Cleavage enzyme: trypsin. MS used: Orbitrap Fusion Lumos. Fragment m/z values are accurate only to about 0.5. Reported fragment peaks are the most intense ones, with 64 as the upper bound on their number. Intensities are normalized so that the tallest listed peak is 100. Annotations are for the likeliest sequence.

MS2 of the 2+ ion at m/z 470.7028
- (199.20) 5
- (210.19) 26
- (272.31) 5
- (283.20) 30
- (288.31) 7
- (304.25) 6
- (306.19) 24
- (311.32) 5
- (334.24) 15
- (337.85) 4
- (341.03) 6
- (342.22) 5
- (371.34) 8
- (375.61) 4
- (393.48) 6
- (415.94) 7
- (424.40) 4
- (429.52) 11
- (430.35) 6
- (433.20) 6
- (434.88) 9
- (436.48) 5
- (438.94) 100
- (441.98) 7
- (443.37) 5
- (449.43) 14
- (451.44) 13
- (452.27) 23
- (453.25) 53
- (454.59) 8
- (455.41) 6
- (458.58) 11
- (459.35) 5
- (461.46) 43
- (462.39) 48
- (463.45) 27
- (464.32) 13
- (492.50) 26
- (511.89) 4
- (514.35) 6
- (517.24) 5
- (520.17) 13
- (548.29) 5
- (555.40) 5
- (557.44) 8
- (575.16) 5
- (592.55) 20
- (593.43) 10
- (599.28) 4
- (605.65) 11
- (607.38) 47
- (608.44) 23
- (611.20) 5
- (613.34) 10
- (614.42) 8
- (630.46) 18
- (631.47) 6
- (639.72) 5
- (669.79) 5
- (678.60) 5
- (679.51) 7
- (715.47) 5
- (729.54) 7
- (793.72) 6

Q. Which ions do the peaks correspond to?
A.
ion	m/z
y5	592.55
precursor-H2O²⁺	461.46
y5 isotope	593.43

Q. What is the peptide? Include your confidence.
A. M[Oxidation]NSQMASR, probability 95%

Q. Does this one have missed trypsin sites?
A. Zero missed sites.

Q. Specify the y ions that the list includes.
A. y5.